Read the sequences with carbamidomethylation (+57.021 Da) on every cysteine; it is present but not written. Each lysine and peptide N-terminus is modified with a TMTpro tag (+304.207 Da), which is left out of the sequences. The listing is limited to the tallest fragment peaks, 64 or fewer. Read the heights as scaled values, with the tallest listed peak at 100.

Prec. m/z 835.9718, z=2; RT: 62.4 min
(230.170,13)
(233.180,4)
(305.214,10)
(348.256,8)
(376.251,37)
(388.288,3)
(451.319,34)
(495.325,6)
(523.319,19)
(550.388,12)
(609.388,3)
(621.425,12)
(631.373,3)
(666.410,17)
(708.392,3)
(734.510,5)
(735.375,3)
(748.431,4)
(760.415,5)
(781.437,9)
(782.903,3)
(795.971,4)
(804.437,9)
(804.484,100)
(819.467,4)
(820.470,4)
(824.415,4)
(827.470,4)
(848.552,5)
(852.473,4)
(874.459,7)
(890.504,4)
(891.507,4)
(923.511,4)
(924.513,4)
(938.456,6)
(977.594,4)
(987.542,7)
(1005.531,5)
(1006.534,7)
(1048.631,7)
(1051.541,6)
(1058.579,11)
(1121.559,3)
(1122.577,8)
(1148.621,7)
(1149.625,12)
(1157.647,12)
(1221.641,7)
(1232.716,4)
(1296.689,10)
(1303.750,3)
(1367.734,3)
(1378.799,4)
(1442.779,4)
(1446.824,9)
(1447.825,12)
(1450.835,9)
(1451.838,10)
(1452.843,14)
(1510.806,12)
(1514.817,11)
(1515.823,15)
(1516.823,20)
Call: AFPQAAN[Deamidated]GSAK 99%
Formula: C62[13C]14H121N15[15N]4O22
Explained intensity: 30%
Cleavages seen: 8 of 10
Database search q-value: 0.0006
Taxon: Homo sapiens
Precursor neutral mass: 1669.929 Da
Residues the ladder does not order: P3-Q4, S9-A10
Assigned peaks:
mz,ion
305.214,cleaved tag
348.256,a1
376.251,b1
451.319,y1
495.325,a2
523.319,b2
609.388,y3
666.410,y4
748.431,b4
781.437,y5
819.467,b5
820.470,b5 isotope
852.473,y6
890.504,b6
891.507,b6 isotope
923.511,y7
924.513,y7 isotope
1005.531,b7
1148.621,y9

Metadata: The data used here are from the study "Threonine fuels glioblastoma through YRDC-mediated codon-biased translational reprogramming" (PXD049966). The biological material was derived from Homo sapiens. Sample conditions: strain: GSC456; material: glioblastoma stem cells; health: glioblastoma; fraction: 04. Proteins were digested with trypsin. Run on Orbitrap Fusion Lumos, fragmented with HCD.